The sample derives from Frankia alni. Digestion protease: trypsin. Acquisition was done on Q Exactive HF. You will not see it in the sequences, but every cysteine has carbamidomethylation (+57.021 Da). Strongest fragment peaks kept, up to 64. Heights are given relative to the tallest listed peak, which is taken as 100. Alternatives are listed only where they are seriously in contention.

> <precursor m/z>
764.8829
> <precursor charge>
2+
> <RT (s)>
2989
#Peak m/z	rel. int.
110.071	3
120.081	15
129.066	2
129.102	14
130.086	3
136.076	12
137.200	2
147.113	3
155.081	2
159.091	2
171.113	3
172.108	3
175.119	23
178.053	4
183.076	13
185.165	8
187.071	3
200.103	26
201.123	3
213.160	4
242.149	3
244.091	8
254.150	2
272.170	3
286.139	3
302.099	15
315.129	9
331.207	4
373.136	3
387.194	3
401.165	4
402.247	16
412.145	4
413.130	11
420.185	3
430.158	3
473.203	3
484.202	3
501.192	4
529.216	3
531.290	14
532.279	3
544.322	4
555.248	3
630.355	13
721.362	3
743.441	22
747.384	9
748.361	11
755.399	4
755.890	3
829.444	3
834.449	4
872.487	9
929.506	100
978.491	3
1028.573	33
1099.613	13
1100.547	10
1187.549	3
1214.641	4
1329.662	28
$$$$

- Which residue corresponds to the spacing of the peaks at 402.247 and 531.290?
  Subtraction gives 129.043, which matches the residue mass of glutamate (E) (129.043).

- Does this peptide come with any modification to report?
  No, none to report.

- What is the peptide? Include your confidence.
  AQDDAVGELVEAGVR
Confidence: 0.99

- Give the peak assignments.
  175.119 y1+, 331.207 y3+, 402.247 y4+, 531.290 y5+, 630.355 y6+, 743.441 y7+, 872.487 y8+, 929.506 y9+, 1028.573 y10+, 1099.613 y11+, 1214.641 y12+, 1329.662 y13+, 200.103 b2+, 315.129 b3+, 430.158 b4+, 501.192 b5+, 183.076 b2-NH3+, 412.145 b4-H2O+, 413.130 b4-NH3+, 172.108 a2+, 473.203 a5+, 129.066 internal-AG, 171.113 internal-AV, 185.165 internal-LV-CO, 187.071 internal-DA, 213.160 internal-LV, 244.091 internal-QD, 286.139 internal-DAV, 302.099 internal-DDA, 401.165 internal-DDAV

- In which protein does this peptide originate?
  Uncharacterized protein (FRAAL5860, Q0RDH7), residues 253 to 267.

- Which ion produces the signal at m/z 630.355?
  The signal at m/z 630.355 is annotated y6+: the last 6 residues (VEAGVR), charge 1+.

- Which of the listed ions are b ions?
  b2, b3, b4 and b5.

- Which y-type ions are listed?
  y1, y3, y4, y5, y6, y7, y8, y9, y10, y11, y12 and y13.